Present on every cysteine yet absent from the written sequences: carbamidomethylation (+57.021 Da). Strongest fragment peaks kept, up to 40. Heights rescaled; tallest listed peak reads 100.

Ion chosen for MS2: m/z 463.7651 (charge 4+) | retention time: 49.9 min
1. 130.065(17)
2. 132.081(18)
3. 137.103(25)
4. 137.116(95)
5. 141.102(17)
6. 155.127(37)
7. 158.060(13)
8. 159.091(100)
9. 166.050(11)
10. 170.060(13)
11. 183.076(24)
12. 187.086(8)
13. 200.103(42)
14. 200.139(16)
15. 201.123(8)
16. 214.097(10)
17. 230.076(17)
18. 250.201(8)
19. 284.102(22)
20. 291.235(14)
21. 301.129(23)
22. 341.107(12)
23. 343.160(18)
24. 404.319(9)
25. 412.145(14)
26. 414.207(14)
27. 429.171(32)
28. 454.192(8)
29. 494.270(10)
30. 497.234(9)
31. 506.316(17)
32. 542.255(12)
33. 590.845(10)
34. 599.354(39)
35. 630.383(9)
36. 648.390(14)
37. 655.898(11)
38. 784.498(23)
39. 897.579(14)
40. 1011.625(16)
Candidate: AQNDLIWNIK[Label:13C(6)15N(2)]DELK[Label:13C(6)15N(2)]K[Label:13C(6)15N(2)] (secure)
PTMs: a heavy SILAC label on K10, a heavy SILAC label on K14 and a heavy SILAC label on K15
Molecular formula: C64[13C]18H134N16[15N]6O25
Theoretical neutral mass: 1851.0316 Da
Mass error: -0.2 ppm
Matched intensity: 73%
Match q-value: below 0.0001
Organism: Homo sapiens
Peak annotations:
159.091 imm(W)
137.116 y1-H2O+
200.103 b2+
599.354 y9++
155.127 y1+
429.171 b4+
183.076 b2-NH3+
301.129 internal WN
784.498 y6+
343.160 internal NDL
506.316 y8++
230.076 internal ND
1011.625 y8+
648.390 y5+
291.235 y2+
897.579 y7+
412.145 b4-NH3+
542.255 b5+
655.898 y10++
494.270 internal IK[Label:13C(6)15N(2)]DE
590.845 y9-NH3++
630.383 y5-H2O+
404.319 y3+
250.201 internal IK[Label:13C(6)15N(2)]

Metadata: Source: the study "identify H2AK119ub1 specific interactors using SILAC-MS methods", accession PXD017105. The origin of the sample is Homo sapiens. Recorded for this sample: strain: HEK293T; material: nuclear extract pull-down; extract: mononucleosome pull-down, in-gel digest; bait: H2AK119ub1 mononucleosome and unmodified H2A mononucleosome mixed. The sample was digested using trypsin. Run on Q Exactive, fragmented with HCD.